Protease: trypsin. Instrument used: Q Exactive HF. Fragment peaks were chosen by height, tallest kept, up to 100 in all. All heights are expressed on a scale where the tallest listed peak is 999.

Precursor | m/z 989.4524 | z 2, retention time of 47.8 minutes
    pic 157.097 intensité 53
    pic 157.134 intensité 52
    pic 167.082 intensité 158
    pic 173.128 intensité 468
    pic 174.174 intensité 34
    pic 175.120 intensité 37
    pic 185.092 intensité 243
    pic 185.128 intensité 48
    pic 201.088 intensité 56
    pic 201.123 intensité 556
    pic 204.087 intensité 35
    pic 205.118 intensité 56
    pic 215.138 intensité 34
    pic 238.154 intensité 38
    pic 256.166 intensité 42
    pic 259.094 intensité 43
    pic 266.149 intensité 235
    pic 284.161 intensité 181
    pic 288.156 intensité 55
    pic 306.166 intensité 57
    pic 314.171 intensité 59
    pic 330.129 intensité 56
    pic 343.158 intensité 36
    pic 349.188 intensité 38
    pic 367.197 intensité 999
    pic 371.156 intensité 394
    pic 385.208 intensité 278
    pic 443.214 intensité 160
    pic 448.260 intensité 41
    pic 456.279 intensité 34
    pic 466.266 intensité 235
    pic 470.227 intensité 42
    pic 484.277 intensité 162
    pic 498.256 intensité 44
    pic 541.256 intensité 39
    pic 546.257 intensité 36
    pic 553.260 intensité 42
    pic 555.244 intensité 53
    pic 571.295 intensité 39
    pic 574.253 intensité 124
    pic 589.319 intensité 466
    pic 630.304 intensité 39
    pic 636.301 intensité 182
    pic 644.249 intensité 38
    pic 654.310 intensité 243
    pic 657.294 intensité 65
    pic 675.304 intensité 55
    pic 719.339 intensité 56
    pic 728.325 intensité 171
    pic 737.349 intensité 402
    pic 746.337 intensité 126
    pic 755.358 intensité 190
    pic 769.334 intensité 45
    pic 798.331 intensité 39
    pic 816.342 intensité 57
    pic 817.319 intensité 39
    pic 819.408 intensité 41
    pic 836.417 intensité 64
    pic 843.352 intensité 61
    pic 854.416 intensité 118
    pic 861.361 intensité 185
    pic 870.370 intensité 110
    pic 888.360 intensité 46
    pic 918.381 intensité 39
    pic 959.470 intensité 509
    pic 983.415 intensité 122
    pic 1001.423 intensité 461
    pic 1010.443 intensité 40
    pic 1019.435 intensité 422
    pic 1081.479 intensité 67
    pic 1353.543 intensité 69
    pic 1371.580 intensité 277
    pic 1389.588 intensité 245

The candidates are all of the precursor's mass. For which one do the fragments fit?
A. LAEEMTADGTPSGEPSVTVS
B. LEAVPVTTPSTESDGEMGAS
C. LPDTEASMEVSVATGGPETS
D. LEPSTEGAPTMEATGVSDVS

A fits best.

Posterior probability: 99%
Peak labels:
- a2, 157.134
- b2, 185.128
- y2, 205.118
- internal PSV-H2O, 266.149
- internal PSV, 284.161
- y3-H2O, 288.156
- y3, 306.166
- b3, 314.171
- internal AEE, 330.129
- internal DGTP, 371.156
- internal PSVT, 385.208
- b4, 443.214
- internal PSVTV, 484.277
- a5, 546.257
- internal PSGEPS, 555.244
- b5, 574.253
- y6, 589.319
- b6-H2O, 657.294
- b6, 675.304
- b7-H2O, 728.325
- b7, 746.337
- b8-H2O, 843.352
- b8, 861.361
- b9, 918.381
- y10, 959.470
- b10-H2O, 1001.423
- b10, 1019.435
- b14-H2O, 1371.580
- b14, 1389.588